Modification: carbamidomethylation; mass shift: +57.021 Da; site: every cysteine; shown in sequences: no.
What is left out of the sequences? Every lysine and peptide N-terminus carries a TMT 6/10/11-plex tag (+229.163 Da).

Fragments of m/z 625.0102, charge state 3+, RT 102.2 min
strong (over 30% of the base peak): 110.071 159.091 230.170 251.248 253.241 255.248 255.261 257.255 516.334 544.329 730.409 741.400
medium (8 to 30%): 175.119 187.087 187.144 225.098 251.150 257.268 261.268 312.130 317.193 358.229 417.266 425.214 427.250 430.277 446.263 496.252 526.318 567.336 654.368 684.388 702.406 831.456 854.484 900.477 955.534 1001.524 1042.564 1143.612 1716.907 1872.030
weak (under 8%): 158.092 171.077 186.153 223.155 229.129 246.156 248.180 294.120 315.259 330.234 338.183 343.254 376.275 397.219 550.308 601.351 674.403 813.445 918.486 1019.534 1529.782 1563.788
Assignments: 110.071 = imm H, 158.092 = y1-NH3, 159.091 = imm W, 175.119 = y1, 223.155 = HL-CO internal, 225.098 = SH internal, 229.129 = y2-NH3, 230.170 = tag ion, 246.156 = y2, 251.150 = HL internal, 294.120 = SSH-H2O internal, 312.130 = SSH internal, 317.193 = y3, 330.234 = a1, 338.183 = SHL internal, 358.229 = b1, 417.266 = a2, 425.214 = ISSH internal, 427.250 = b2-H2O, 430.277 = y4, 516.334 = a3, 526.318 = b3-H2O, 544.329 = b3, 550.308 = y5-NH3, 567.336 = y5, 654.368 = y6, 730.409 = b4, 741.400 = y7, 813.445 = b5-H2O, 831.456 = b5, 854.484 = y8, 900.477 = b6-H2O, 918.486 = b6, 955.534 = y9, 1001.524 = b7-H2O, 1019.534 = b7, 1042.564 = y10, 1143.612 = y11
Proposed peptide: QSVWTSTISSHLAAR (confident)
Modifications: only the fixed ones; Formula: C79[13C]4H134N23[15N]O25; Order not fixed by the main ion series: S2-V3

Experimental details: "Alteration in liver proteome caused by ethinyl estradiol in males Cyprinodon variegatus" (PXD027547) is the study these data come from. The sample comes from Cyprinodon variegatus. Sample details: run type: fraction series; material: liver; sex: male; TMT mix: 5 ethinyl estradiol 100 ng/L pools and 5 solvent control (DMSO) pools; time: 7 days exposure. Cleavage enzyme: trypsin. Instrument | LTQ Orbitrap Elite.